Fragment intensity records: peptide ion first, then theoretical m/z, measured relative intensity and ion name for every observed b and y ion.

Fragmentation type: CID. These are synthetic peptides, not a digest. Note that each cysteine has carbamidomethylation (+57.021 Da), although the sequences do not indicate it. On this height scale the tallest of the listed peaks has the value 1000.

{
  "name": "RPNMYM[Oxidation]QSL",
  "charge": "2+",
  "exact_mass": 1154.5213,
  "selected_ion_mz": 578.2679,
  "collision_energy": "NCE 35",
  "Mz": [219.1339, 250.1259, 254.1611, 331.6576, 347.1925, 368.2041, 405.1753, 469.2046, 494.2279, 499.2446, 512.7206, 657.2913, 662.3079, 788.3317, 809.3433, 902.3746, 937.4019, 999.4274, 1024.4338],
  "intensity": [60, 1, 60, 2, 41, 14, 22, 89, 53, 121, 1000, 45, 89, 12, 171, 36, 172, 1, 36],
  "ion": ["y(2)", "b(4)++", "b(2)", "b(5)++", "y(3)", "b(3)", "b(6)++", "b(7)++", "y(4)", "b(4)", "b(8)++", "y(5)", "b(5)", "y(6)", "b(6)", "y(7)", "b(7)", "y(8)", "b(8)"]
}

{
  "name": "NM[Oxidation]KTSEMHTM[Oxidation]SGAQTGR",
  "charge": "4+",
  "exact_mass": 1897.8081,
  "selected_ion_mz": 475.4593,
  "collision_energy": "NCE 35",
  "Mz": [167.0977, 175.1190, 231.1270, 232.1404, 246.1178, 262.0856, 266.6455, 289.6338, 295.1562, 325.8056, 333.1881, 338.6723, 354.1551, 354.4980, 359.4882, 390.1806, 398.1781, 408.5000, 412.1900, 437.5107, 441.1923, 456.5178, 461.2467, 462.7138, 480.1968, 488.2048, 491.2282, 503.8855, 522.8830, 531.2433, 532.2838, 538.7286, 546.5839, 556.5656, 575.5728, 578.2603, 589.3052, 595.5956, 596.7635, 612.2463, 655.7623, 661.2848, 676.3373, 684.2731, 704.8008, 707.3029, 719.7916, 755.3246, 783.8209, 819.3721, 838.3433, 1367.5388, 1438.5759],
  "intensity": [27, 19, 147, 176, 12, 26, 41, 13, 10, 3, 744, 12, 36, 36, 6, 10, 75, 93, 38, 178, 107, 635, 560, 706, 155, 35, 26, 15, 479, 9, 117, 16, 85, 267, 18, 14, 35, 70, 28, 62, 129, 17, 66, 1000, 15, 49, 817, 4, 136, 1, 2, 1, 1],
  "ion": ["y(3)++", "y(1)", "y(4)++", "y(2)", "b(4)++", "b(2)", "y(5)++", "b(5)++", "y(6)++", "b(8)+++", "y(3)", "y(7)++", "b(6)++", "y(10)+++", "b(9)+++", "b(3)", "y(11)+++", "b(10)+++", "y(8)++", "b(11)+++", "y(12)+++", "b(12)+++", "y(4)", "y(9)++", "b(13)+++", "b(8)++", "b(4)", "y(14)+++", "b(14)+++", "y(10)++", "y(5)", "b(9)++", "y(15)+++", "b(15)+++", "b(16)+++", "b(5)", "y(6)", "y(16)+++", "y(11)++", "b(10)++", "b(11)++", "y(12)++", "y(7)", "b(12)++", "y(13)++", "b(6)", "b(13)++", "y(14)++", "b(14)++", "y(15)++", "b(7)", "b(12)", "b(13)"]
}

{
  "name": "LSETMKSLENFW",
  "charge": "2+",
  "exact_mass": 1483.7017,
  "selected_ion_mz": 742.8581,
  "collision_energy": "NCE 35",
  "Mz": [205.0972, 330.1660, 352.1656, 431.2137, 462.2347, 466.2085, 510.2575, 562.2542, 567.2790, 578.2788, 595.2511, 640.8132, 642.8001, 686.3161, 690.3491, 708.3351, 777.3811, 795.3672, 890.4652, 923.4622, 1019.5078, 1054.5027, 1133.5507, 1155.5503, 1280.6191, 1284.5929, 1371.6249],
  "intensity": [1, 29, 323, 85, 9, 140, 18, 249, 186, 73, 212, 1000, 57, 54, 198, 103, 107, 159, 370, 308, 517, 109, 464, 126, 687, 49, 14],
  "ion": ["y(1)", "b(3)", "y(2)", "b(4)", "y(7)++", "y(3)", "b(9)++", "b(5)", "b(10)++", "y(9)++", "y(4)", "b(11)++", "y(10)++", "y(11)++", "b(6)", "y(5)", "b(7)", "y(6)", "b(8)", "y(7)", "b(9)", "y(8)", "b(10)", "y(9)", "b(11)", "y(10)", "y(11)"]
}

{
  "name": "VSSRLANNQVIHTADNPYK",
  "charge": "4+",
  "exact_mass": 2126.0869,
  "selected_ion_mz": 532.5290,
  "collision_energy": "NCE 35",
  "Mz": [187.1077, 204.1181, 215.6241, 261.1396, 272.1661, 274.1397, 307.6847, 310.1761, 318.6530, 353.5137, 354.1716, 364.7061, 386.5365, 404.6954, 407.2289, 421.7276, 429.2227, 430.2408, 440.5775, 467.2370, 473.2249, 474.2600, 485.7569, 497.9391, 505.2513, 521.2719, 528.9304, 535.2911, 536.2814, 543.3250, 566.6251, 574.2957, 579.3011, 591.8331, 606.6466, 614.3621, 618.6588, 636.2988, 643.3304, 660.3625, 700.3519, 707.3359, 710.8864, 728.4050, 746.4050, 757.3734, 792.8919, 803.9185, 808.3835, 842.4479, 849.4339, 860.9399, 909.4663, 927.4845, 945.4424, 970.5065, 1014.5165, 1058.5265, 1069.5748, 1157.5950],
  "intensity": [197, 11, 21, 25, 82, 13, 100, 43, 8, 16, 42, 70, 80, 170, 76, 189, 93, 182, 125, 166, 327, 54, 470, 113, 368, 1000, 3, 3, 13, 49, 36, 65, 656, 72, 74, 174, 121, 236, 480, 268, 476, 190, 98, 116, 50, 353, 47, 24, 206, 44, 45, 50, 7, 21, 77, 29, 4, 21, 4, 9],
  "ion": ["b(2)", "y(3)++", "b(4)++", "y(4)++", "b(5)++", "b(3)", "b(6)++", "y(2)", "y(5)++", "y(9)+++", "y(6)++", "b(7)++", "y(10)+++", "y(7)++", "y(3)", "b(8)++", "y(11)+++", "b(4)", "b(12)+++", "y(12)+++", "y(8)++", "b(13)+++", "b(9)++", "b(14)+++", "y(13)+++", "y(4)", "y(14)+++", "b(10)++", "b(15)+++", "b(5)", "y(15)+++", "b(16)+++", "y(10)++", "b(11)++", "b(17)+++", "b(6)", "y(16)+++", "y(5)", "y(11)++", "b(12)++", "y(12)++", "y(6)", "b(13)++", "b(7)", "b(14)++", "y(13)++", "y(14)++", "b(15)++", "y(7)", "b(8)", "y(15)++", "b(16)++", "b(17)++", "y(16)++", "y(8)", "b(9)", "y(18)++", "y(9)", "b(10)", "y(10)"]
}

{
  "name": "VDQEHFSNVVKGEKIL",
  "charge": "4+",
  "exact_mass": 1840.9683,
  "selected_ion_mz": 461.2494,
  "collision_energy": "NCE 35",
  "Mz": [132.1019, 187.1441, 215.1026, 229.8182, 245.1860, 262.8410, 280.1761, 295.8638, 305.1350, 333.8781, 343.1612, 344.2236, 373.2809, 393.7578, 411.9116, 428.5508, 443.2920, 472.2038, 479.2067, 490.5722, 500.6121, 502.3235, 528.7409, 533.2705, 543.2983, 543.8295, 559.3450, 570.9651, 578.2751, 609.2627, 617.3637, 642.3226, 685.8932, 687.4399, 750.4145, 756.3311, 786.5084, 799.4021, 814.4437, 843.3632, 855.9441, 957.4061, 1056.4745, 1155.5430, 1233.7201, 1370.7791],
  "intensity": [8, 61, 97, 4, 40, 5, 7, 13, 33, 4, 14, 42, 24, 42, 38, 79, 161, 5, 68, 4, 158, 38, 85, 163, 1000, 1000, 114, 233, 34, 26, 190, 19, 51, 78, 122, 7, 10, 18, 2, 7, 1, 26, 25, 2, 1, 1],
  "ion": ["y(1)", "y(3)++", "b(2)", "y(6)+++", "y(2)", "y(7)+++", "y(5)++", "y(8)+++", "b(5)++", "y(9)+++", "b(3)", "y(6)++", "y(3)", "y(7)++", "y(11)+++", "b(11)+++", "y(8)++", "b(4)", "b(8)++", "b(13)+++", "y(13)+++", "y(4)", "b(9)++", "b(14)+++", "y(14)+++", "y(10)++", "y(5)", "b(15)+++", "b(10)++", "b(5)", "y(11)++", "b(11)++", "y(12)++", "y(6)", "y(13)++", "b(6)", "y(7)", "b(14)++", "y(14)++", "b(7)", "b(15)++", "b(8)", "b(9)", "b(10)", "y(11)", "y(12)"]
}

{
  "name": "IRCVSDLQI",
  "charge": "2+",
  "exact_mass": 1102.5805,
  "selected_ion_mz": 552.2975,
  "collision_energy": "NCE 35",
  "Mz": [260.1605, 265.1494, 270.1924, 366.1789, 373.2445, 422.7209, 430.2231, 486.7502, 488.2715, 529.2915, 575.3035, 616.3235, 674.3719, 731.3505, 834.4026, 844.4346, 972.4931, 990.5037],
  "intensity": [51, 1, 17, 19, 26, 105, 77, 1000, 60, 102, 33, 39, 6, 51, 17, 148, 54, 4],
  "ion": ["y(2)", "b(4)++", "b(2)", "b(6)++", "y(3)", "b(7)++", "b(3)", "b(8)++", "y(4)", "b(4)", "y(5)", "b(5)", "y(6)", "b(6)", "y(7)", "b(7)", "b(8)", "y(8)"]
}

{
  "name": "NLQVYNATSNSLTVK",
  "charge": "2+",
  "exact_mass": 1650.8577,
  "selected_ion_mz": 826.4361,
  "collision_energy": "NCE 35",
  "Mz": [246.1812, 347.2289, 356.1928, 425.2375, 455.2613, 460.3130, 547.3450, 599.3091, 618.3246, 648.8433, 661.3879, 712.8726, 732.3675, 748.4199, 769.4147, 803.4046, 849.4677, 904.4523, 920.5048, 991.4843, 1034.5476, 1105.5272, 1192.5593, 1197.6110, 1296.6794, 1305.6433, 1406.6910, 1424.7380, 1505.7594],
  "intensity": [22, 201, 257, 7, 348, 126, 179, 11, 180, 34, 230, 454, 220, 314, 151, 352, 490, 82, 355, 92, 568, 141, 165, 1000, 515, 194, 103, 159, 391],
  "ion": ["y(2)", "y(3)", "b(3)", "y(8)++", "b(4)", "y(4)", "y(5)", "y(11)++", "b(5)", "y(12)++", "y(6)", "y(13)++", "b(6)", "y(7)", "y(14)++", "b(7)", "y(8)", "b(8)", "y(9)", "b(9)", "y(10)", "b(10)", "b(11)", "y(11)", "y(12)", "b(12)", "b(13)", "y(13)", "b(14)"]
}

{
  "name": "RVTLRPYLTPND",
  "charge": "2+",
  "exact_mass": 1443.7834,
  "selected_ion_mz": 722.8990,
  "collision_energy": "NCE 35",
  "Mz": [248.0877, 256.1768, 345.1405, 357.2245, 362.2348, 443.7665, 446.1881, 470.3085, 488.2484, 500.3085, 550.8324, 559.2722, 595.3142, 599.3588, 626.4097, 644.8484, 656.3802, 723.4624, 819.3883, 886.5258, 975.4894, 999.6098, 1088.5735, 1100.6575, 1189.6212, 1197.7102, 1288.6896],
  "intensity": [21, 14, 295, 16, 19, 87, 78, 48, 34, 82, 345, 23, 17, 118, 281, 54, 1000, 4, 156, 39, 43, 35, 39, 221, 77, 25, 146],
  "ion": ["y(2)", "b(2)", "y(3)", "b(3)", "b(6)++", "b(7)++", "y(4)", "b(4)", "y(8)++", "b(8)++", "b(9)++", "y(5)", "y(10)++", "b(10)++", "b(5)", "y(11)++", "b(11)++", "b(6)", "y(7)", "b(7)", "y(8)", "b(8)", "y(9)", "b(9)", "y(10)", "b(10)", "y(11)"]
}

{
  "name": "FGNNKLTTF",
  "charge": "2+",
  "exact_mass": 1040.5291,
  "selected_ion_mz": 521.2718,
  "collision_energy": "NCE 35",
  "Mz": [166.0863, 205.0972, 267.1339, 281.1426, 305.1840, 319.1401, 362.2054, 368.1816, 388.2085, 419.2269, 433.1830, 438.7323, 447.7376, 481.2657, 561.2780, 609.3607, 674.3621, 723.4036, 775.4097, 837.4465, 876.4574, 894.4680],
  "intensity": [286, 61, 604, 7, 7, 51, 8, 89, 18, 86, 88, 1000, 261, 111, 130, 104, 249, 90, 837, 115, 501, 93],
  "ion": ["y(1)", "b(2)", "y(2)", "b(5)++", "y(5)++", "b(3)", "y(6)++", "y(3)", "b(7)++", "y(7)++", "b(4)", "b(8)++", "y(8)++", "y(4)", "b(5)", "y(5)", "b(6)", "y(6)", "b(7)", "y(7)", "b(8)", "y(8)"]
}

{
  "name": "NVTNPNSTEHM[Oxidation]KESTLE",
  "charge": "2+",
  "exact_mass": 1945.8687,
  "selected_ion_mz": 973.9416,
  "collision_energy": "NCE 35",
  "Mz": [315.1663, 362.1922, 429.2092, 449.2242, 526.2620, 560.2530, 578.2668, 621.2644, 654.2928, 685.3119, 706.3618, 711.3143, 727.3369, 749.8332, 759.8407, 816.8621, 828.3846, 843.8730, 853.3972, 867.3860, 900.4150, 916.9202, 957.4272, 990.4561, 1094.4861, 1119.4987, 1220.5464, 1241.5215, 1307.5784, 1369.6165, 1421.6213, 1498.6591, 1518.6741, 1585.6912, 1632.7170, 1733.7646],
  "intensity": [22, 3, 109, 34, 43, 28, 38, 3, 68, 26, 229, 83, 40, 202, 333, 506, 60, 336, 213, 789, 1000, 160, 360, 178, 163, 65, 96, 123, 189, 67, 39, 36, 483, 8, 84, 25],
  "ion": ["b(3)", "y(3)", "b(4)", "y(4)", "b(5)", "y(9)++", "y(5)", "b(11)++", "y(11)++", "b(12)++", "y(6)", "y(12)++", "b(7)", "b(13)++", "y(13)++", "y(14)++", "b(8)", "b(15)++", "y(7)", "y(15)++", "b(16)++", "y(16)++", "b(9)", "y(8)", "b(10)", "y(9)", "y(10)", "b(11)", "y(11)", "b(12)", "y(12)", "b(13)", "y(13)", "b(14)", "y(14)", "y(15)"]
}

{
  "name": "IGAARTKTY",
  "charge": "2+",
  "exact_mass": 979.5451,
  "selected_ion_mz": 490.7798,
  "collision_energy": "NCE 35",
  "Mz": [171.1128, 182.0812, 235.1477, 242.1499, 256.6394, 283.1288, 313.1870, 334.6899, 349.7190, 370.2085, 400.2429, 405.7271, 411.2238, 434.2378, 469.2881, 512.2715, 570.3358, 668.3726, 698.4308, 739.4097, 799.4785, 810.4468, 867.4683],
  "intensity": [55, 141, 4, 21, 1, 293, 16, 4, 76, 17, 1000, 203, 22, 533, 136, 22, 28, 53, 731, 84, 56, 75, 156],
  "ion": ["b(2)", "y(1)", "b(5)++", "b(3)", "y(4)++", "y(2)", "b(4)", "y(5)++", "b(7)++", "y(6)++", "b(8)++", "y(7)++", "y(3)", "y(8)++", "b(5)", "y(4)", "b(6)", "y(5)", "b(7)", "y(6)", "b(8)", "y(7)", "y(8)"]
}

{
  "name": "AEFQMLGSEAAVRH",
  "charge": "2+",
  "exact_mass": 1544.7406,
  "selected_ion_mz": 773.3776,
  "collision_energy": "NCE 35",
  "Mz": [312.1779, 348.1554, 385.2012, 411.2463, 413.7119, 470.2540, 476.2140, 482.2834, 535.7742, 553.3205, 607.2545, 673.3377, 682.3631, 695.8428, 720.3385, 737.8590, 777.3600, 826.4166, 864.3920, 939.5007, 993.4346, 1064.4717, 1070.5411, 1135.5088, 1198.5997, 1234.5773, 1345.6681, 1390.6783, 1474.7107],
  "intensity": [172, 34, 7, 96, 16, 11, 40, 139, 16, 243, 128, 476, 134, 21, 138, 25, 16, 1000, 28, 498, 46, 54, 316, 64, 48, 85, 23, 283, 1],
  "ion": ["y(2)", "b(3)", "y(7)++", "y(3)", "y(8)++", "y(9)++", "b(4)", "y(4)", "y(10)++", "y(5)", "b(5)", "y(12)++", "y(6)", "b(13)++", "b(6)", "y(13)++", "b(7)", "y(8)", "b(8)", "y(9)", "b(9)", "b(10)", "y(10)", "b(11)", "y(11)", "b(12)", "y(12)", "b(13)", "y(13)"]
}

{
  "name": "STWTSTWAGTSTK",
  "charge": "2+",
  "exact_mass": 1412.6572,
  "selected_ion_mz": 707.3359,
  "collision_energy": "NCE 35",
  "Mz": [248.1605, 335.1925, 375.1663, 436.2402, 469.7325, 476.2140, 493.2617, 520.2563, 563.2460, 564.2988, 613.2960, 663.8199, 664.2937, 750.3781, 850.3730, 851.4258, 921.4101, 938.4578, 978.4316, 1039.5055, 1079.4792, 1166.5112, 1225.5848, 1267.5590],
  "intensity": [19, 112, 48, 105, 2, 160, 407, 1, 44, 383, 1000, 19, 75, 383, 82, 368, 119, 537, 51, 422, 84, 21, 103, 33],
  "ion": ["y(2)", "y(3)", "b(3)", "y(4)", "y(9)++", "b(4)", "y(5)", "y(10)++", "b(5)", "y(6)", "y(11)++", "y(12)++", "b(6)", "y(7)", "b(7)", "y(8)", "b(8)", "y(9)", "b(9)", "y(10)", "b(10)", "b(11)", "y(11)", "b(12)"]
}

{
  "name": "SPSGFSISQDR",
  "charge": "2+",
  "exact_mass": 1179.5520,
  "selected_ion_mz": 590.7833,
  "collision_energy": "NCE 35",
  "Mz": [175.1190, 185.0921, 272.1241, 290.1459, 309.6639, 329.1456, 353.1799, 418.2045, 426.7141, 476.2140, 498.7409, 505.2365, 547.2673, 563.2460, 618.3206, 676.3301, 705.3526, 763.3621, 852.4210, 891.4207, 909.4424, 996.4745, 1006.4476, 1093.5272],
  "intensity": [33, 57, 35, 62, 2, 60, 1, 121, 42, 253, 111, 712, 358, 120, 300, 126, 1000, 35, 246, 39, 383, 374, 91, 5],
  "ion": ["y(1)", "b(2)", "b(3)", "y(2)", "y(5)++", "b(4)", "y(6)++", "y(3)", "y(7)++", "b(5)", "y(9)++", "y(4)", "y(10)++", "b(6)", "y(5)", "b(7)", "y(6)", "b(8)", "y(7)", "b(9)", "y(8)", "y(9)", "b(10)", "y(10)"]
}